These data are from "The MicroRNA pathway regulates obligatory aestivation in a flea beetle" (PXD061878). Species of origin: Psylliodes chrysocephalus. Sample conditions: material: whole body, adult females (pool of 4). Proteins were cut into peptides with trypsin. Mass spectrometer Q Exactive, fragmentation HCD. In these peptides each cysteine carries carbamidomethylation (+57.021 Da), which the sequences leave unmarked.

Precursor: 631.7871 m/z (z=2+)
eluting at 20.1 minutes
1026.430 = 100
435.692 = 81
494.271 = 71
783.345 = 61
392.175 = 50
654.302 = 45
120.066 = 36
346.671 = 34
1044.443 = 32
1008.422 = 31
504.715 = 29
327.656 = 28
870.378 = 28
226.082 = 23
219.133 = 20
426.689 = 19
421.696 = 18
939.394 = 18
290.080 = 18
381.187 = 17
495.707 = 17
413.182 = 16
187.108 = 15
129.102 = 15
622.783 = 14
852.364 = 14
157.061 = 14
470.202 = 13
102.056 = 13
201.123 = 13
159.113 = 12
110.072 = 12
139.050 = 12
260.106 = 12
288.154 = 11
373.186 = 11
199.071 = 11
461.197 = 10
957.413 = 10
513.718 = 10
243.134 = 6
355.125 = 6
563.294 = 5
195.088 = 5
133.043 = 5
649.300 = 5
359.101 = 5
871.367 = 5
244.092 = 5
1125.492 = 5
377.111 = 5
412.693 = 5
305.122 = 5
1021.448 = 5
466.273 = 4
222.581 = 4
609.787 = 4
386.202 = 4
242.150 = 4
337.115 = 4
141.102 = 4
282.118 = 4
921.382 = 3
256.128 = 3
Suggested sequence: HGSVICESSSVT, 0.99
Mods: only the fixed ones; Monoisotopic mass: 1261.5609 Da; Error: -1.0 ppm; Explained intensity: 71%; Organism: Psylliodes chrysocephalus; Neutral mass: 1261.560 Da
Matched peaks:
1026.430 = 100 "b10-H2O"
435.692 = 81 "b8^2"
494.271 = 71 "b5"
783.345 = 61 "b7"
392.175 = 50 "b7^2"
654.302 = 45 "b6"
120.066 = 36 "y1"
346.671 = 34 "unknown"
1044.443 = 32 "b10"
1008.422 = 31 "unknown"
504.715 = 29 "unknown"
327.656 = 28 "b6^2"
870.378 = 28 "b8"
226.082 = 23 "unknown"
219.133 = 20 "y2"
426.689 = 19 "b8-H2O^2"
421.696 = 18 "unknown"
939.394 = 18 "b9-H2O"
290.080 = 18 "internal-CE"
381.187 = 17 "b4"
495.707 = 17 "unknown"
413.182 = 16 "unknown"
187.108 = 15 "internal-SV"
129.102 = 15 "unknown"
622.783 = 14 "precursor-H2O^2"
852.364 = 14 "b8-H2O"
157.061 = 14 "unknown"
470.202 = 13 "b9-H2O^2"
102.056 = 13 "y1-H2O"
201.123 = 13 "y2-H2O"
159.113 = 12 "internal-SV-CO"
110.072 = 12 "imm(H)"
139.050 = 12 "unknown"
260.106 = 12 "unknown"
288.154 = 11 "y3-H2O"
373.186 = 11 "unknown"
199.071 = 11 "unknown"
461.197 = 10 "unknown"
957.413 = 10 "b9"
513.718 = 10 "b10-H2O^2"
243.134 = 6 "unknown"
355.125 = 6 "unknown"
563.294 = 5 "unknown"
195.088 = 5 "b2"
133.043 = 5 "imm(C(cam))"
649.300 = 5 "unknown"
359.101 = 5 "internal-CES-H2O"
871.367 = 5 "unknown"
244.092 = 5 "unknown"
1125.492 = 5 "y11"
377.111 = 5 "internal-CES"
412.693 = 5 "unknown"
305.122 = 5 "unknown"
1021.448 = 5 "unknown"
466.273 = 4 "a5"
222.581 = 4 "unknown"
609.787 = 4 "unknown"
386.202 = 4 "unknown"
242.150 = 4 "unknown"
337.115 = 4 "unknown"
141.102 = 4 "unknown"
282.118 = 4 "b3"
921.382 = 3 "unknown"
256.128 = 3 "unknown"